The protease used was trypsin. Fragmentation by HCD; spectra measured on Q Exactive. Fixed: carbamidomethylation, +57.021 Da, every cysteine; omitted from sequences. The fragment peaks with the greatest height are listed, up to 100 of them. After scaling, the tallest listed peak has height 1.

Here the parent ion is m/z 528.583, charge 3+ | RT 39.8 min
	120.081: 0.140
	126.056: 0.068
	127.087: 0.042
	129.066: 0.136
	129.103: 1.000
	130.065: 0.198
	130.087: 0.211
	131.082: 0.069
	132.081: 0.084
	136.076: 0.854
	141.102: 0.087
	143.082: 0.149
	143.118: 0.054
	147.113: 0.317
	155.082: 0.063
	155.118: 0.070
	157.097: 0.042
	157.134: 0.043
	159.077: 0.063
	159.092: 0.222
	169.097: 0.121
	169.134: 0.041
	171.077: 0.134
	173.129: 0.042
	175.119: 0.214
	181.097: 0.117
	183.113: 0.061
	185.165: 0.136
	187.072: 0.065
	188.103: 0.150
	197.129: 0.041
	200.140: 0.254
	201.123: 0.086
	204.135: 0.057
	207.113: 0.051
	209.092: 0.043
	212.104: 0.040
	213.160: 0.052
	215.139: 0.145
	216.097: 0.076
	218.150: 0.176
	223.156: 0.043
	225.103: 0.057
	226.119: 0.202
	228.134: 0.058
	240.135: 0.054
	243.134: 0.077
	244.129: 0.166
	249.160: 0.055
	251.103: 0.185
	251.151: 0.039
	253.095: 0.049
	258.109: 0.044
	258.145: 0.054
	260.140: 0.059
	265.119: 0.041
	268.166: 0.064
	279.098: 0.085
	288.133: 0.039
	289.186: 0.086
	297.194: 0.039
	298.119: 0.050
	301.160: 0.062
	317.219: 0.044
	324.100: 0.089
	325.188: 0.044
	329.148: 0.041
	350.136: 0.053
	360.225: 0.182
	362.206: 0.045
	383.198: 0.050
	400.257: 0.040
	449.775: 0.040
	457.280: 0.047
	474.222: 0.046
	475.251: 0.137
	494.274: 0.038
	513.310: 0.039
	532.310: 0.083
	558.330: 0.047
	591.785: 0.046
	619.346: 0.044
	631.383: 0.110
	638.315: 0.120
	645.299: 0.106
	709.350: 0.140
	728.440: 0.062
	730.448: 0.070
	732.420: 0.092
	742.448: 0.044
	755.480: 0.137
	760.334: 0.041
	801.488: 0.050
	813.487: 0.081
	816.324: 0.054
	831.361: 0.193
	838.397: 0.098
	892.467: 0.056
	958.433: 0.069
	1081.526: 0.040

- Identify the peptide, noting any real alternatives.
  NTWTDKQ(deam)AYDAAAK
Match probability: 99%

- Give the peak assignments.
  y1 (147.113), y2 (218.150), y3 (289.186), y4 (360.225), y5 (475.251), y6 (638.315), y7 (709.350), y8 (838.397), y10 (1081.526), y11(2+) (591.785), b2 (216.097), y1-H2O (129.103), y1-NH3 (130.087), y2-H2O (200.140), y2-NH3 (201.123), a2 (188.103), int. DAA (258.109), int. DAAA (329.148), int. AYD (350.136), int. TDKQ(deam) (474.222), imm(Y) (136.076), imm(W) (159.092)

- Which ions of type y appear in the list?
  y1, y2, y3, y4, y5, y6, y7, y8, y10 and y11.

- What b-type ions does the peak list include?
  b2.